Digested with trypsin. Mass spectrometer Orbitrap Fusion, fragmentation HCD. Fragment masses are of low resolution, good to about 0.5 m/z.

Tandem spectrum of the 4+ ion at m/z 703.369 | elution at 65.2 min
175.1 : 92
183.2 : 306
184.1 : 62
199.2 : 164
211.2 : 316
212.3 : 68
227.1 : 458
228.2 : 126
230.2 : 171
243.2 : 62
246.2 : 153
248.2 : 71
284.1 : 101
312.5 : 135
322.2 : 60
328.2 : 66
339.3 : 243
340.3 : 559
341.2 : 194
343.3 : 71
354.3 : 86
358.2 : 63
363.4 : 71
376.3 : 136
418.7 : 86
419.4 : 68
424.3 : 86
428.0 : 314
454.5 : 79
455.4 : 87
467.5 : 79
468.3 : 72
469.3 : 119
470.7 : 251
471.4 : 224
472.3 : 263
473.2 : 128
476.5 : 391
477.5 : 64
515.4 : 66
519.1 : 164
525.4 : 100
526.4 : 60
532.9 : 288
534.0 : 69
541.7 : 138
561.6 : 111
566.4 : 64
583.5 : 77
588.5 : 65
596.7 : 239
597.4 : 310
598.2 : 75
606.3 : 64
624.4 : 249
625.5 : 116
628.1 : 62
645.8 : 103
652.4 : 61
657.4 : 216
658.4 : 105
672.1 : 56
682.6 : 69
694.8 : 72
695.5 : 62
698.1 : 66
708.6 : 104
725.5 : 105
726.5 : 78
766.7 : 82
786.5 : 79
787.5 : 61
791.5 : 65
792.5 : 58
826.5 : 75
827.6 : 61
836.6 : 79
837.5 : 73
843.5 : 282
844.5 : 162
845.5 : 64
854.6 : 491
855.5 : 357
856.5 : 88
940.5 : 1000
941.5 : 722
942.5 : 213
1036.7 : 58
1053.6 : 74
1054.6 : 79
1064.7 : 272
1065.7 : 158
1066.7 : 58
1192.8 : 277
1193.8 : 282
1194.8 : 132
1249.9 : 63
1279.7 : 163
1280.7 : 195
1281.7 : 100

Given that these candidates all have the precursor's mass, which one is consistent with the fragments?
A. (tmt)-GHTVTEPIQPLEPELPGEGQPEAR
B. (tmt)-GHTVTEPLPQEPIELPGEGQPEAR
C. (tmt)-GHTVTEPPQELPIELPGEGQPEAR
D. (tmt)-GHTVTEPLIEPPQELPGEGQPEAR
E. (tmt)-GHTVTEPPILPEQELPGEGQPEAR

The answer is A. Matches (b and y ions) = 27 for A, 23 for B, 21 for C, 22 for D and 20 for E.

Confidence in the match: high
Identified fragments: 175.1 y1, 246.2 y2, 472.3 y4, 657.4 y6, 786.5 y7, 843.5 y8, 940.5 y9, 1053.6 y10, 1279.7 y12, 424.3 b2, 525.4 b3, 624.4 b4, 725.5 b5, 363.4 b5²⁺, 854.6 b6, 428.0 b6²⁺, 476.5 b7²⁺, 1064.7 b8, 532.9 b8²⁺, 1192.8 b9, 766.7 b12²⁺, 836.6 b6-H2O, 625.5 b4 M+1, 658.4 y6 M+1, 844.5 y8 M+1, 941.5 y9 M+1, 1065.7 b8 M+1